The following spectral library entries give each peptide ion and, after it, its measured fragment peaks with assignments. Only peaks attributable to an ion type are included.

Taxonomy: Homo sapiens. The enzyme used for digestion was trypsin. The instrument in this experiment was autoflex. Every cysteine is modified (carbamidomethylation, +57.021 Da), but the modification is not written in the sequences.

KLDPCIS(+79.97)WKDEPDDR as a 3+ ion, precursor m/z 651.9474
290.146 10 y2
437.699 5 y7++
502.233 5 y4
619.290 100 precursor-H3PO4+++
646.276 19 precursor-NH3+++
677.826 4 b11-H3PO4++
726.343 6 b12-H3PO4++
746.292 6 y6
750.336 12 y12-H3PO4++
750.790 6 y11++
783.866 5 b13-H3PO4++
796.400 6 b7-H3PO4
799.316 19 y12++
856.837 4 y13++
864.385 6 y14-H3PO4++
ID confidence: 99%

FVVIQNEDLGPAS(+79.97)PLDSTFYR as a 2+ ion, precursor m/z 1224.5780
219.150 18 a2
247.143 50 b2
341.214 24 internal-VIQ
346.209 64 b3
356.191 19 internal-IQN
459.298 23 b4
485.245 21 y3
499.216 24 internal-STFY
610.244 18 y10-NH3++
673.329 86 y5
770.344 18 y6-H2O
788.356 42 y6
945.461 20 b8
998.490 100 y8
1235.606 21 y11-H3PO4
1292.619 17 y12-H3PO4
1390.613 17 y12
ID confidence: 99%